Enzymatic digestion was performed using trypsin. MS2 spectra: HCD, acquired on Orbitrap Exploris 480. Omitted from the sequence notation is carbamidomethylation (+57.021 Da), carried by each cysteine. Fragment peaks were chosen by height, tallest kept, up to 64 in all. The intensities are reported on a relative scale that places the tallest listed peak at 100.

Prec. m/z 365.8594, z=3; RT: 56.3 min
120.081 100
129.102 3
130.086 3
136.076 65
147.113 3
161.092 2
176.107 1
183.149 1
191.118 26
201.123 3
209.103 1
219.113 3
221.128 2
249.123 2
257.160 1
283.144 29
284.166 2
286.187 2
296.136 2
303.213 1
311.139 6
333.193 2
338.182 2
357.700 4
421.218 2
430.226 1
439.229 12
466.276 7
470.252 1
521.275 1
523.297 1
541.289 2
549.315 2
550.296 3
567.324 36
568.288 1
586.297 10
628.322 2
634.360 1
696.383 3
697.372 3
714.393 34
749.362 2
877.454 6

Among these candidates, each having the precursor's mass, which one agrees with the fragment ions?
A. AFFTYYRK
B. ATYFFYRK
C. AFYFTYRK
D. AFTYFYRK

Answer: C
The counts of b and y ions that match are 6 for A, 3 for B, 10 for C and 6 for D.

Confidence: 0.99
Assignments:
imm(F)	120.08
y1-H2O	129.10
y1-NH3	130.09
imm(Y)	136.08
y1	147.11
a2	191.12
b2	219.11
int FT-CO	221.13
int FT	249.12
int FY-CO	283.14
y4++	284.17
y2-NH3	286.19
y2	303.21
int FY	311.14
y5++	357.70
int TYR	421.22
y6-H2O++	430.23
y6++	439.23
y3	466.28
y4-H2O	549.32
y4-NH3	550.30
y4	567.32
int FTYR	568.29
y5-H2O	696.38
y5-NH3	697.37
y5	714.39
y6	877.45